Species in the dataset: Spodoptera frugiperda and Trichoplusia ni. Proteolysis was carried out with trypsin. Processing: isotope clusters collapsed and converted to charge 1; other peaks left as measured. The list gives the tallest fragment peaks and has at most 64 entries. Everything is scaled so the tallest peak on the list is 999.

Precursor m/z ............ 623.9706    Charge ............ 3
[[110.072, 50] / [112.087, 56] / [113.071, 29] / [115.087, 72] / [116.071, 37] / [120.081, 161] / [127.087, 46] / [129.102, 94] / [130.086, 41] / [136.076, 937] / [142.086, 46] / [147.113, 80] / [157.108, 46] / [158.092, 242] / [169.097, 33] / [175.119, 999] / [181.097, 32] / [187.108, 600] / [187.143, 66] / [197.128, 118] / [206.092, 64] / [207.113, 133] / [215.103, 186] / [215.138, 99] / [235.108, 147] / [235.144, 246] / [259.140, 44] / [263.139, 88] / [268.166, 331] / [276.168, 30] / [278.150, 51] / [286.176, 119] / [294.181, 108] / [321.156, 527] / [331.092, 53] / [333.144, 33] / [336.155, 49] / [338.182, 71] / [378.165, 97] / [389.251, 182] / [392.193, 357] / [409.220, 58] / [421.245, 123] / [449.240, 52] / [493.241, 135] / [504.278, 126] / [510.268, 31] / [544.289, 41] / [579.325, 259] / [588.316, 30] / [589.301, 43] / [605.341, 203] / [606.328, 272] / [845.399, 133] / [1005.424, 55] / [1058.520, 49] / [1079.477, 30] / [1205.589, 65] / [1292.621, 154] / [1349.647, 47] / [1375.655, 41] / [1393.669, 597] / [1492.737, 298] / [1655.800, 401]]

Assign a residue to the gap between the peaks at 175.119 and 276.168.
Spacing 101.049 -> threonine (T), residue mass 101.048.

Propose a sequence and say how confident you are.
DVYVTSFGRPEDDITR
Confidence in the match: very high, 99%

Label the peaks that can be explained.
immonium R-NH3 = 112.087, immonium F = 120.081, immonium Y = 136.076, y_1-H2O = 157.108, y_1-NH3 = 158.092, y_1 = 175.119, a_2 = 187.108, int(IT-CO) = 187.143, int(IT-H2O) = 197.128, int(SF-CO) = 207.113, b_2 = 215.103, int(IT) = 215.138, int(SF) = 235.108, int(VY-CO) = 235.144, y_2-NH3 = 259.140, int(VY) = 263.139, y_2 = 276.168, int(TSF) = 336.155, b_3 = 378.165, y_3 = 389.251, y_4 = 504.278, y_7 = 845.399, y_9 = 1058.520, y_10 = 1205.589, y_11 = 1292.621, y_12-H2O = 1375.655, y_12 = 1393.669, y_13 = 1492.737, y_14 = 1655.800